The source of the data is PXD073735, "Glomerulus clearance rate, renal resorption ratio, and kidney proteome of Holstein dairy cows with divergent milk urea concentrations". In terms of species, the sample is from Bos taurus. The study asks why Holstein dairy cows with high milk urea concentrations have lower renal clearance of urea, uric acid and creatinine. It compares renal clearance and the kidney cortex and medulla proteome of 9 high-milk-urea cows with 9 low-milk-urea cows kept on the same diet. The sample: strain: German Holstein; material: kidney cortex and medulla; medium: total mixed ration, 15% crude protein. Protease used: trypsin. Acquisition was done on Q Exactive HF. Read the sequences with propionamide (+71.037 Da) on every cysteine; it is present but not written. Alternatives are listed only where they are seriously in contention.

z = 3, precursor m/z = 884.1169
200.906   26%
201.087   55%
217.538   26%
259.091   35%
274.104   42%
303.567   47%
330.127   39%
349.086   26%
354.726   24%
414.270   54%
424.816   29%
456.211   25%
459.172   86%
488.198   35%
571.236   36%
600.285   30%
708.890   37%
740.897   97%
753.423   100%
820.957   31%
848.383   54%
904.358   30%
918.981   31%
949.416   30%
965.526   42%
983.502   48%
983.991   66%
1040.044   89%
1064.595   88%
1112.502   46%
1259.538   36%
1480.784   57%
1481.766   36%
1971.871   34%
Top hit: AEEEILEDQLPM[+15.9949]QNLKPAPVQNK (90%)
Precursor error: -1.2 ppm
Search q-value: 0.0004
From protein: NADH:ubiquinone oxidoreductase subunit V3 (NDUFV3, A0A3Q1N7L1)
Observed mass: 2649.329 Da
Peak annotations: y7 753.423 | y13++ 740.897 | y18++ 1040.044 | b4 459.172 | y13 1480.784 | b2 201.087 | y17++ 983.502 | b3 330.127 | y16++ 918.981